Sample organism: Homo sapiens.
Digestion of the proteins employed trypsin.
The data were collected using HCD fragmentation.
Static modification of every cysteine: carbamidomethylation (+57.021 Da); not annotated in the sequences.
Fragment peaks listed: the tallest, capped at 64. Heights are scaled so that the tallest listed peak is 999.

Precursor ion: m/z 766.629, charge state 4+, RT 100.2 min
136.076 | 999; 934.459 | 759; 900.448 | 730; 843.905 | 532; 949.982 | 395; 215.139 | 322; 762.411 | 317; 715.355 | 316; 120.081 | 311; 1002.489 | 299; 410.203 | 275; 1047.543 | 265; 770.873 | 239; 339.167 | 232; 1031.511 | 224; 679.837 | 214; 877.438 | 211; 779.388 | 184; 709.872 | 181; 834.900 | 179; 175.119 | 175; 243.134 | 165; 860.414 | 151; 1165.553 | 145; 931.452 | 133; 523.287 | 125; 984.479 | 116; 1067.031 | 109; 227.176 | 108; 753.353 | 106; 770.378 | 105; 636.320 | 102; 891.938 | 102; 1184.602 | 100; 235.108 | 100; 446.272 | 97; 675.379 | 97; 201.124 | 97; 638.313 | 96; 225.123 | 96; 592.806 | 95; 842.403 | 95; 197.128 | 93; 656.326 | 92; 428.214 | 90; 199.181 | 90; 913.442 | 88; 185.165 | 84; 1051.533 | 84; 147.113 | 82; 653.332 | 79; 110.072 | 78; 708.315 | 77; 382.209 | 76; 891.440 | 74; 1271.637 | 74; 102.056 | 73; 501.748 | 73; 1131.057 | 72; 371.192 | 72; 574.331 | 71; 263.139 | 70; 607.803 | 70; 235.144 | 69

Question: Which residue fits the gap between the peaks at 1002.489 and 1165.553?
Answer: The spacing comes out at 163.064. That corresponds to tyrosine (Y), residue mass 163.063.

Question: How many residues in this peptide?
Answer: Number of residues: 30.

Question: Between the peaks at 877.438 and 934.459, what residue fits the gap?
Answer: For a gap of 57.021, the match is glycine (G), with residue mass 57.021.

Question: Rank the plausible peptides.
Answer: ELGGAIDFGAAYVLEQASSHIGN[+0.9840]STQATVR
Confidence: 0.99

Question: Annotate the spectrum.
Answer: [(136.076, "immonium Y"), (934.459, "y9"), (900.448, "y17^2"), (843.905, "y16^2"), (949.982, "y18^2"), (215.139, "a2"), (762.411, "y7"), (715.355, "y14^2"), (120.081, "immonium F"), (1002.489, "b11"), (410.203, "b5-H2O"), (1047.543, "y10"), (770.873, "y15-NH3^2"), (339.167, "b4-H2O"), (1031.511, "y19^2"), (679.837, "y13^2"), (877.438, "y8"), (779.388, "y15^2"), (834.900, "y16-H2O^2"), (175.119, "y1"), (243.134, "b2"), (860.414, "b9"), (1165.553, "b12"), (931.452, "b10"), (523.287, "b6-H2O"), (984.479, "b11-H2O"), (1067.031, "y20^2"), (770.378, "y15-H2O^2"), (636.320, "y12^2"), (891.938, "y17-NH3^2"), (1184.602, "y11"), (235.108, "internal AY"), (446.272, "y4"), (675.379, "y6"), (201.124, "internal TV"), (638.313, "b7-H2O"), (225.123, "b2-H2O"), (592.806, "y11^2"), (842.403, "b9-H2O"), (656.326, "b7"), (428.214, "b5"), (913.442, "b10-H2O"), (110.072, "immonium H"), (891.440, "y17-H2O^2"), (1271.637, "y12"), (102.056, "a1"), (1131.057, "y22^2"), (371.192, "internal LEQ"), (574.331, "y5"), (263.139, "internal YV"), (235.144, "internal YV-CO")]

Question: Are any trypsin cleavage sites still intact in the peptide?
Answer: No site was missed.

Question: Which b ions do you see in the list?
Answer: b2, b5, b7, b9, b10, b11 and b12.

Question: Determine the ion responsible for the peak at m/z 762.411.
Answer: Peak m/z 762.411 -> y7: the last 7 residues (STQATVR), charge 1+.

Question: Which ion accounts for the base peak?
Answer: m/z 136.076 is identified as immonium Y, representing the immonium ion of tyrosine.